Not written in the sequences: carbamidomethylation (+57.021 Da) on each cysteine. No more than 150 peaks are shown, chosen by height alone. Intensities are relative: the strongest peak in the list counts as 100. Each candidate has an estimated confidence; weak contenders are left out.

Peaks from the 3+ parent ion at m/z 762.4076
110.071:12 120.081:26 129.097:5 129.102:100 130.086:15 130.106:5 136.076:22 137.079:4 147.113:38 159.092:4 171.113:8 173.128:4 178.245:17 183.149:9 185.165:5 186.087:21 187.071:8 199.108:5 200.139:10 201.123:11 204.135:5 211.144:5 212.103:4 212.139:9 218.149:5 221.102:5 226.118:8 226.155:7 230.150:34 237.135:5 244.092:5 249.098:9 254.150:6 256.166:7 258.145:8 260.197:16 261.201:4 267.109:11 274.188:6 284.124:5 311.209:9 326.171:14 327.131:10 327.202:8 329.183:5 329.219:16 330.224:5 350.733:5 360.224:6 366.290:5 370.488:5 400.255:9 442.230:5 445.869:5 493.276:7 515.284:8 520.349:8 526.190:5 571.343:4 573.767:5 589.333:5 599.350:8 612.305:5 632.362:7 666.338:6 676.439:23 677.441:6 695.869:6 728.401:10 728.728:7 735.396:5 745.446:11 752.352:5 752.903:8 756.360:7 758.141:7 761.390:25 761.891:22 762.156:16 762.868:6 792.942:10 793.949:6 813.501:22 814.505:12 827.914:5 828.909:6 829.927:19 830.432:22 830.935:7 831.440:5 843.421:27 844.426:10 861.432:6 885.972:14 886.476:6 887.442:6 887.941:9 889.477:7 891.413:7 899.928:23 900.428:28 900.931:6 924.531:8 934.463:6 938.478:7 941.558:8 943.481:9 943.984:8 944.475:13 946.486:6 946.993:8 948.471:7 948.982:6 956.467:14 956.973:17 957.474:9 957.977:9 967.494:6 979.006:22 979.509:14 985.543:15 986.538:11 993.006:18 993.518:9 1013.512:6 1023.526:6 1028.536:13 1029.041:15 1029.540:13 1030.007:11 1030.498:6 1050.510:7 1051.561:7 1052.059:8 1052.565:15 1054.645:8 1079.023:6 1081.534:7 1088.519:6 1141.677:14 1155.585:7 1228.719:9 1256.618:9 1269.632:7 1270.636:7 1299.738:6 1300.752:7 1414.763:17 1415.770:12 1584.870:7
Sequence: TKVADGEGIDASSLQHGVFIIK, high, 99%
Molecular formula: C101H165N27O33
Precursor error: -2.3 ppm
Intensity explained: 41%
Backbone bonds with an ion: 17 of 21
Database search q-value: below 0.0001
Precursor neutral mass: 2284.201 Da
Stretches of unproven order: G6-E7, G8-I9, G17-V18, F19-I20
Fragment matches:
110.071: imm H
120.081: imm F
129.102: y(1)-H2O
130.086: y(1)-NH3
130.106: y(1)-H2O+i
147.113: y(1)
212.139: b(2)-H2O
230.150: b(2)
244.092: internal ADG
258.145: b(5)^2
260.197: y(2)
261.201: y(2)+i
311.209: b(3)-H2O
329.183: internal SLQ
329.219: b(3)
330.224: b(3)+i
400.255: b(4)
515.284: b(5)
520.349: y(4)
571.343: y(10)^2
676.439: y(6)
677.441: y(6)+i
728.728: y(21)^3
792.942: y(15)^2
813.501: y(7)
814.505: y(7)+i
885.972: y(17)^2
886.476: y(17)^2+i
924.531: y(8)-NH3
941.558: y(8)
943.481: y(18)^2
943.984: y(18)^2+i
948.471: b(19)-NH3^2
979.006: y(19)^2
979.509: y(19)^2+i
1013.512: b(20)^2
1028.536: y(20)^2
1029.041: y(20)^2+i
1029.540: y(20)^2+2i
1054.645: y(9)
1141.677: y(10)
1228.719: y(11)
1299.738: y(12)
1300.752: y(12)+i
1414.763: y(13)
1415.770: y(13)+i
1584.870: y(15)

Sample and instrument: The sample was sourced from Prevotella intermedia ATCC 25611 = DSM 20706. Prevotella intermedia was fractionated into membrane, soluble, detergent-extracted inner membrane and outer membrane vesicle samples to characterise its O-glycoproteome. Some membrane and vesicle samples were partially deglycosylated with trifluoromethanesulfonic acid. Proteins were separated by SDS-PAGE into 12 gel segments, digested and analysed by LC-MS/MS. Digestion of the proteins employed trypsin. The mass spectrometer was Orbitrap Fusion Lumos.